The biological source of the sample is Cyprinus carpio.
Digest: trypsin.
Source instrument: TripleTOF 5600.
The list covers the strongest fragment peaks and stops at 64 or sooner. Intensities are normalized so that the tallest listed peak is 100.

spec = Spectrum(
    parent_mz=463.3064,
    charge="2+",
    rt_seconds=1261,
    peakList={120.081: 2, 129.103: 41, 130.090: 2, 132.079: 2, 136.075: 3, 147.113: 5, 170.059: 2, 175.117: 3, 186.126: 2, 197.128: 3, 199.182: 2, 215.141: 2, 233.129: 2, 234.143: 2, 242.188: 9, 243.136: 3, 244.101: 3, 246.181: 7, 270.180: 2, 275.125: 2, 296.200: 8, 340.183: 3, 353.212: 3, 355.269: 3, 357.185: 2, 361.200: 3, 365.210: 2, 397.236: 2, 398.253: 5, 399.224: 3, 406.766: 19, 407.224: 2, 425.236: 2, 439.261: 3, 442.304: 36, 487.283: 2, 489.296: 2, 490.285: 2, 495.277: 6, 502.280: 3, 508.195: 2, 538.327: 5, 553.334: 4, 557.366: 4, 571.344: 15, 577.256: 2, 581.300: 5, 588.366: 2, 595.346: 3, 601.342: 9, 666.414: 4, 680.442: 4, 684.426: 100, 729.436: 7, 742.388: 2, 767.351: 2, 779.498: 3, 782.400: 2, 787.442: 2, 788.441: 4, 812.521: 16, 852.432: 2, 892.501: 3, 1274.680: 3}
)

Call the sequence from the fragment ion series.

The precursor m/z of 463.3064 at charge 2+ translates to a neutral mass of 924.598 Da.

The y ions, taken from the C-terminus, build up from water plus a proton (19.018):
y1 147.113: +128.095 = K
y2 246.181: +99.068 = V
y4 442.304: +196.123 = perhaps P + V (order unknown)
y5 571.344: +129.040 = E
y6 684.426: +113.082 = L/I
y7 812.521: +128.095 = K
Going from the last y ion to the whole peptide (MH+): 113.08 = L/I

b ladder, read from the N-terminal end, beginning with a proton (1.007):
b2 242.188: +241.181 = perhaps K + L/I (order unknown)
b3 355.269: +113.081 = L/I
b ion 680.442: +325.173 = a gap of unknown composition
b ion 779.498: +99.056 = V
MH+ less water exceeds the last b ion by 128.10, corresponding to K

Reading, N- to C-terminus: LKLE[196.123]VK (unresolved stretches are given as masses). Mass does not tell L from I, so L stands for either.

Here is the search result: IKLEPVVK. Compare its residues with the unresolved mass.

Gap 196.123 -> PV (196.121)
Total: 924.601 Da calculated, 924.598 Da from the precursor.

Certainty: 0.99
Ion assignments: y1 at 147.113, y2 at 246.181, y4 at 442.304, y5 at 571.344, y6 at 684.426, y7 at 812.521, y7 2+ at 406.766, b2 at 242.188, b3 at 355.269, b6 at 680.442, b7 at 779.498, y1-H2O at 129.103, y5-H2O at 553.334, y6-H2O at 666.414, y7-NH3 2+ at 398.253, b4-NH3 2+ at 234.143, internal-PV at 197.128, internal-EPVV at 425.236